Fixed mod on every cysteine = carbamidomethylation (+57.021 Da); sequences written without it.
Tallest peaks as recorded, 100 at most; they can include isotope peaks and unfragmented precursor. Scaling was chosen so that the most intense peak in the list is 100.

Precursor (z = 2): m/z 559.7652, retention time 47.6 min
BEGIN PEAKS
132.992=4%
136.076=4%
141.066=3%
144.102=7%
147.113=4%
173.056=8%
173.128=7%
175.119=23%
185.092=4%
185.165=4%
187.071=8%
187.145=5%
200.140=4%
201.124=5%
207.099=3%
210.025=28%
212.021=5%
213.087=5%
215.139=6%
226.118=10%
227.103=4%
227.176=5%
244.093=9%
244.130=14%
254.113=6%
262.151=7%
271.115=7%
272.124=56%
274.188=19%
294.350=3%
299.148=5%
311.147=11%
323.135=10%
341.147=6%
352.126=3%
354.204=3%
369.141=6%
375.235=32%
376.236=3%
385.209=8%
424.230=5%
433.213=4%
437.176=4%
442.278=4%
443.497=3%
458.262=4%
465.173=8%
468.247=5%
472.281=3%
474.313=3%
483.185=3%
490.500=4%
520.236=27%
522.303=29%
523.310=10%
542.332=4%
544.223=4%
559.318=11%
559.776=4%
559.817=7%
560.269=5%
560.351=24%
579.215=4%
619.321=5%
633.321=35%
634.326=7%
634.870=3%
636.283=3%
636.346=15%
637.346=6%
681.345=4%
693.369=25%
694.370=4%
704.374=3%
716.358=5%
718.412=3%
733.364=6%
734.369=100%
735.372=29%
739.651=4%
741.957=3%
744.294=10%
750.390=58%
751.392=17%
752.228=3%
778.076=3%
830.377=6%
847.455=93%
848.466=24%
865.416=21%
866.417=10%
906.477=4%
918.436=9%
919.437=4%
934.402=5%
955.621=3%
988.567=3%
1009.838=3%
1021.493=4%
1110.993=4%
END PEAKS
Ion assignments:
175.119	y1 +R
274.188	y2 +V
375.235	y3 +T
522.303	y4 +F
636.346	y5 +N
693.369	y6 +G
750.390	y7 +G
865.416	y8 +D
433.213	y8^2
254.113	b3 +(-17.03)-QAA
369.141	b4 +D
483.185	b6 +GG
744.294	b8 +NF
619.321	y5-NH3
733.364	y7-NH3
918.436	y9-H2O
465.173	b6-H2O
579.215	b7-H2O
226.118	a3
341.147	a4
244.093	internal ADG
376.236	y3 iso1
523.310	y4 iso1
637.346	y5 iso1
694.370	y6 iso1
751.392	y7 iso1
866.417	y8 iso1
919.437	y9-H2O iso1
Rank 1: (-17.03)-QAADGGNFTVR (99%)
Mods: cyclisation to pyroglutamate on the N-terminus | Chemical formula: C47H71N15O17 | Theoretical neutral mass: 1117.5152 Da | Precursor error: +0.5 ppm | Share of listed intensity explained: 33% | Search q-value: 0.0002 | Taxon: Dehalococcoides mccartyi | Precursor neutral mass: 1117.516 Da

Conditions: The sample originates from Dehalococcoides mccartyi CBDB1. Urea lysis with freeze/thaw and sonication, DTT/IAA, trypsin digestion, C18 desalting; acetyl-lysine peptides enriched with PTMScan antibody beads; nanoLC C18 100 min gradient, Orbitrap Fusion or Q Exactive HF, HCD data-dependent acquisition. Experimental condition: strain: CBDB1; material: cells; medium: carbonate-buffered synthetic medium with acetate, hydrogen and 1,2,3-trichlorobenzene. Proteins were subjected to digestion with trypsin.